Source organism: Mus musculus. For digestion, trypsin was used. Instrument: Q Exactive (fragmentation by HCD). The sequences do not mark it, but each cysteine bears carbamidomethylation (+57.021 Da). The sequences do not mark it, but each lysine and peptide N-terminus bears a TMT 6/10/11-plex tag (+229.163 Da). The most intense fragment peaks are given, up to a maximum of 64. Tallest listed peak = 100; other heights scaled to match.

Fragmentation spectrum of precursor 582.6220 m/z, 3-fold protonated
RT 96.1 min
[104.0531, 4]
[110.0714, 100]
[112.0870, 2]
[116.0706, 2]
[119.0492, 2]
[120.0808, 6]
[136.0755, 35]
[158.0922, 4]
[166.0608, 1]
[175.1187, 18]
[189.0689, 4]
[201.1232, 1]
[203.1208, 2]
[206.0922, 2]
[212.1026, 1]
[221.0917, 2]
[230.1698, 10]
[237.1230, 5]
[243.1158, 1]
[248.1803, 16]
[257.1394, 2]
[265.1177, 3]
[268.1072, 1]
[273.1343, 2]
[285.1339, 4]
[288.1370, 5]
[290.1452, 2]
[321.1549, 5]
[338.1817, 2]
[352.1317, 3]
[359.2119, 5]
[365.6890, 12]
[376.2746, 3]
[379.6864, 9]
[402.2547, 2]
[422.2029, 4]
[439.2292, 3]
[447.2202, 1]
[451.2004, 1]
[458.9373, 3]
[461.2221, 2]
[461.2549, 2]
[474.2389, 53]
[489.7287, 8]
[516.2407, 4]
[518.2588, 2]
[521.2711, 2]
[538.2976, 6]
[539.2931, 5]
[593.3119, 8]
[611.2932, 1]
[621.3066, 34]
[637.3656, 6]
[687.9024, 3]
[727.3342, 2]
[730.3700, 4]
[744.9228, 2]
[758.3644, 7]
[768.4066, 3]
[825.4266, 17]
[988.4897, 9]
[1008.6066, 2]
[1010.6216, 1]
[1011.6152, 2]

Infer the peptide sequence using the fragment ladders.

Given a precursor m/z of 582.6220 and a charge of 3+, the neutral mass equals 1744.844 Da.

The y series is read from the C-terminus and starts from water plus a proton (19.018):
y1 175.1187: +156.1009 = R
y2 338.1817: +163.0630 = Y
y3 439.2292: +101.0475 = T
y4 538.2976: +99.0684 = V
y5 637.3656: +99.0680 = V
y6 768.4066: +131.0410 = M
y7 825.4266: +57.0200 = G
y8 988.4897: +163.0631 = Y
Remaining mass between the last y ion and MH+: 757.36 = a gap (residues unknown)

b series | from N-terminus | start H+ (1.007):
b1 359.2119: +358.2046 = E with the terminal +229.16
b2 474.2389: +115.0270 = D
b3 621.3066: +147.0677 = F
b4 758.3644: +137.0578 = H

Answer: the peptide is EDFHYGMVVTYR, with calculated mass 1744.845 Da.

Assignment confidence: 99%
Peaks accounted for: {"imm. H": 110.07, "b2": 474.24, "imm. Y": 136.08, "b3": 621.31, "y1": 175.12, "y7": 825.43, "tag ion": 230.17, "y8": 988.49, "b4++": 379.69, "a3": 593.31, "b6++": 489.73, "b4": 758.36, "imm. F": 120.08, "y4": 538.30, "y5": 637.37, "internal GMV": 288.14, "y2-NH3": 321.15, "internal TY-CO": 237.12, "b1": 359.21, "y1-NH3": 158.09, "internal FH": 285.13, "y3-NH3": 422.20, "imm. M": 104.05, "internal GM": 189.07, "a4": 730.37, "y6": 768.41, "y3": 439.23, "internal YGM": 352.13, "internal TY": 265.12, "internal FH-CO": 257.14, "internal YG": 221.09, "imm. R-NH3": 112.09, "y2": 338.18, "y4-NH3": 521.27, "b5++": 461.22, "internal VT": 201.12, "internal YGMV": 451.20}